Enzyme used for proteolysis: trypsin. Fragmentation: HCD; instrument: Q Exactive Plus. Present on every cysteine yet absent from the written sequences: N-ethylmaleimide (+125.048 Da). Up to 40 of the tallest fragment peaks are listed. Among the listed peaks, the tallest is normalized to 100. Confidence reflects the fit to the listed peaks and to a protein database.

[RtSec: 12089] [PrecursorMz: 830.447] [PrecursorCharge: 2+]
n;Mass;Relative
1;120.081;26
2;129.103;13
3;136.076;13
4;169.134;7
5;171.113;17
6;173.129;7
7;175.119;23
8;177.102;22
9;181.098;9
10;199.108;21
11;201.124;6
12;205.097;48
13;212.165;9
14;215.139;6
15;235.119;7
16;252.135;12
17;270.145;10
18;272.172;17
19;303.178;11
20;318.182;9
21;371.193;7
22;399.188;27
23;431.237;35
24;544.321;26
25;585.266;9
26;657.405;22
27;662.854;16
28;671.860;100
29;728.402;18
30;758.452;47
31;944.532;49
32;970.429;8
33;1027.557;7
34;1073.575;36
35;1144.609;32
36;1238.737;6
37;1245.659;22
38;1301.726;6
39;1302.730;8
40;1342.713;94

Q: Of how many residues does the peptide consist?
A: 14 residues.

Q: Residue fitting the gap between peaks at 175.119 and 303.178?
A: The peaks are 128.059 apart, matching glutamine (Q) with residue mass 128.059.

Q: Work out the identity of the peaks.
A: {"y1": 175.119, "y2": 303.178, "y3": 431.237, "y4": 544.321, "y5": 657.405, "y6": 758.452, "y7": 944.532, "y8": 1073.575, "y9": 1144.609, "y10": 1245.659, "y11": 1342.713, "y11(2+)": 671.860, "y12(2+)": 728.402, "b2": 205.097, "b3": 318.182, "y11-18(2+)": 662.854, "a2": 177.102, "int(PT-28)": 171.113, "int(PT-18)": 181.098, "int(PT)": 199.108, "int(TL)": 215.139, "int(PTA-18)": 252.135, "int(PTA)": 270.145, "int(PTAE)": 399.188, "int(PTAEW)": 585.266, "immonium F": 120.081}

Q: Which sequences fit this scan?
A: GFLPTAEWTLIQQR - high